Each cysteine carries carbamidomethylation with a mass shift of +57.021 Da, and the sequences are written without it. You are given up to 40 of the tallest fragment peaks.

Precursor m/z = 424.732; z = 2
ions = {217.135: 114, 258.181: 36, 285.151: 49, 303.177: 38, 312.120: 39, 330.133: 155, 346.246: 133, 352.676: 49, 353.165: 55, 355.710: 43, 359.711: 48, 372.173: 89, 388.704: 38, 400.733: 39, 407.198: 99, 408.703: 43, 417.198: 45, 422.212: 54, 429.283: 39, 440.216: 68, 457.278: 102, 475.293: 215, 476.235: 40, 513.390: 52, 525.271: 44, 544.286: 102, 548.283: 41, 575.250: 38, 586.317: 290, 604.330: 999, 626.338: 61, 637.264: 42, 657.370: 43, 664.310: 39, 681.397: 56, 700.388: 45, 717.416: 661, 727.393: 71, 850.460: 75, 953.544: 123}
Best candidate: MIEEAKK
Estimated confidence: very strong, 98%
PTMs: none | Formula: C36H65N9O12S | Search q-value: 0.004 | Protein: L-Ala-D/L-amino acid epimerase (Fjoh_2168, A5FHW9) | Protein's organism: Flavobacterium johnsoniae | Observed mass: 847.449 Da | Stretches of unproven order: A5-K7
Peak assignments: 217.14 a2 | 258.18 y2-NH3 | 346.25 y3 | 457.28 y4-H2O | 475.29 y4 | 586.32 y5-H2O | 604.33 y5 | 700.39 y6-NH3 | 717.42 y6

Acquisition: The analysed material came from Flavobacterium johnsoniae. Proteins were subjected to digestion with trypsin. Instrument: timsTOF Pro.